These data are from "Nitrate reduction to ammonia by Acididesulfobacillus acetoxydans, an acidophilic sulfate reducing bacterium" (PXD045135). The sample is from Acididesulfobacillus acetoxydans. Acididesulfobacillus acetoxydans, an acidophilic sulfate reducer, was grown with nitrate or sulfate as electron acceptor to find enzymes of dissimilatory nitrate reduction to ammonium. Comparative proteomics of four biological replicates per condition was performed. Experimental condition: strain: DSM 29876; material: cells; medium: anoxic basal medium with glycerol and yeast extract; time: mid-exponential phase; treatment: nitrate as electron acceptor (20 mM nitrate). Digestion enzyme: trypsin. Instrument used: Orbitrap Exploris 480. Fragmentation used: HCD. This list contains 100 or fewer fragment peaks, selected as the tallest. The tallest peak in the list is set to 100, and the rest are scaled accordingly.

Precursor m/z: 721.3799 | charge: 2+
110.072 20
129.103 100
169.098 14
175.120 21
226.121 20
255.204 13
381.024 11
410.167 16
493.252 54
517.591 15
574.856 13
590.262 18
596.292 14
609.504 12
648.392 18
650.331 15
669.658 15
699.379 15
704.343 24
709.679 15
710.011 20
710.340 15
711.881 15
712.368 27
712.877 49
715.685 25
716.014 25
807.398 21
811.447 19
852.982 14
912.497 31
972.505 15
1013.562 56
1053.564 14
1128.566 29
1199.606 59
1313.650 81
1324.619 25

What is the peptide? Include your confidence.
- KNADTTYFIVNR, 0.99

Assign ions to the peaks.
- 175.120: y1
- 226.121: b2-NH3
- 648.392: y5
- 712.368: prec-H2O^2+
- 811.447: y6
- 912.497: y7
- 1013.562: y8
- 1128.566: y9
- 1199.606: y10
- 1313.650: y11